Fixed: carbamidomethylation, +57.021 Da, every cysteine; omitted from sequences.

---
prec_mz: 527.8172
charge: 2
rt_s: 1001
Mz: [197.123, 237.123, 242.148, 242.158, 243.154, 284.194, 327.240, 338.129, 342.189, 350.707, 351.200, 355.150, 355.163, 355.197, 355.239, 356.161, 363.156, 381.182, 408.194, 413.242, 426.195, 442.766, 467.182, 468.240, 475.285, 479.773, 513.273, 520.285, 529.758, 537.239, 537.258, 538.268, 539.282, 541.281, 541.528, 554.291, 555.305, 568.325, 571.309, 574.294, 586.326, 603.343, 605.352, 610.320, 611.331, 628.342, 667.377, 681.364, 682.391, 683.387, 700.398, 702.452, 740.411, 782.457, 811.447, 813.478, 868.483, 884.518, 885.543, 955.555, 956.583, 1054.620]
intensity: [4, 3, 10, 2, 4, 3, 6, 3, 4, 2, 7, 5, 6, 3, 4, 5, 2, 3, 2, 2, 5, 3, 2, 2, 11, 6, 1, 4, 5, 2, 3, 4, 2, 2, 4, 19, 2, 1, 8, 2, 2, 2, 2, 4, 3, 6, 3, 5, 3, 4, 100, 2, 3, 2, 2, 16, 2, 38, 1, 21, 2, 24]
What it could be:
* VAALPQEAKK | very high, 99%
Modified residues: none; Elemental formula: C47H83N13O14; Precursor error: +1.5 ppm; Cleavages seen: 6 of 9; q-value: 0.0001; Neutral mass: 1053.620 Da
Ion assignments: b3 = 242.148, a4 = 327.240, y6-NH3^2+ = 342.189, y6^2+ = 350.707, internal-PQE = 355.163, b4 = 355.239, internal-PQEA = 426.195, y8^2+ = 442.766, y4 = 475.285, internal-PQEAK = 554.291, y5-NH3 = 586.326, y5 = 603.343, y6-H2O = 682.391, y6 = 700.398, y7 = 813.478, y8 = 884.518, y9 = 955.555, precursor = 1054.620

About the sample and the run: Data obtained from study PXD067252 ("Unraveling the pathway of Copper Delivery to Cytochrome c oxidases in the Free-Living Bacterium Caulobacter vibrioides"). Biological source: Caulobacter vibrioides NA1000. The sample: strain: NA1000; material: whole cells. The protease here was trypsin. For these measurements the instrument was timsTOF Pro.